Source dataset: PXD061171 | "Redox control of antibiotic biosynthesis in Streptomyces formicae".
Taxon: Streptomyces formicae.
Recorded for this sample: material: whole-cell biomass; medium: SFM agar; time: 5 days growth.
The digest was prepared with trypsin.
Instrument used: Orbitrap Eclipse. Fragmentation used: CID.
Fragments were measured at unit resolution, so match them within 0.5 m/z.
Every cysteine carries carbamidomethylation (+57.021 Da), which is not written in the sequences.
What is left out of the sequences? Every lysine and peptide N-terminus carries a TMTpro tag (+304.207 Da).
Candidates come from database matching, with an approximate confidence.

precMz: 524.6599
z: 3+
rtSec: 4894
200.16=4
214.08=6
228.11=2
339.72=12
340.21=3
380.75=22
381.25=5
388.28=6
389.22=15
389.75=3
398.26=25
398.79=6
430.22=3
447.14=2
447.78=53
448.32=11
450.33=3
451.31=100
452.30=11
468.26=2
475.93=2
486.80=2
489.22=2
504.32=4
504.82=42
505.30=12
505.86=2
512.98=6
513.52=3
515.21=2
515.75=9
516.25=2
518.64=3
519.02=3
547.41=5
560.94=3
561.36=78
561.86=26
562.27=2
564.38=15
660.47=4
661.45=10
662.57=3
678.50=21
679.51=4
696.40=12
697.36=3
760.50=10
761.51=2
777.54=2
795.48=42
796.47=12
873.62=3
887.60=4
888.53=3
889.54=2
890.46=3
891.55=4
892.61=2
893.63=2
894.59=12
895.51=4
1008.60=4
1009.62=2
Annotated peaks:
| m/z | ion |
|---|---|
| 451.31 | y1 |
| 564.38 | y2 |
| 678.50 | y3 |
| 339.72 | y3++ |
| 777.54 | y4 |
| 696.40 | b3 |
| 795.48 | b4 |
| 398.26 | b4++ |
| 894.59 | b5 |
| 447.78 | b5++ |
| 1008.60 | b6 |
| 504.82 | b6++ |
| 561.36 | b7++ |
| 547.41 | y2-NH3 |
| 660.47 | y3-H2O |
| 661.45 | y3-NH3 |
| 760.50 | y4-NH3 |
| 380.75 | y4-NH3++ or y4-H2O++ |
| 389.22 | y4++ or b4-H2O++ |
| 452.30 | y1 iso1 |
| 662.57 | y3-NH3 iso1 |
| 679.51 | y3 iso1 |
| 697.36 | b3 iso1 |
| 761.51 | y4-NH3 iso1 |
| 796.47 | b4 iso1 |
| 895.51 | b5 iso1 |
| 1009.62 | b6 iso1 |
Peptide call: DLYVVNLK, 0.99
Mods: only the fixed ones; Chemical formula: C61[13C]14H124N12[15N]4O19; Monoisotopic mass: 1570.9580 Da; Precursor mass error: -0.1 ppm; Matched intensity: 76%; Backbone bonds with an ion: 5 of 7; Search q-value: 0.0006; Protein's organism: Streptomyces formicae; Observed mass: 1570.958 Da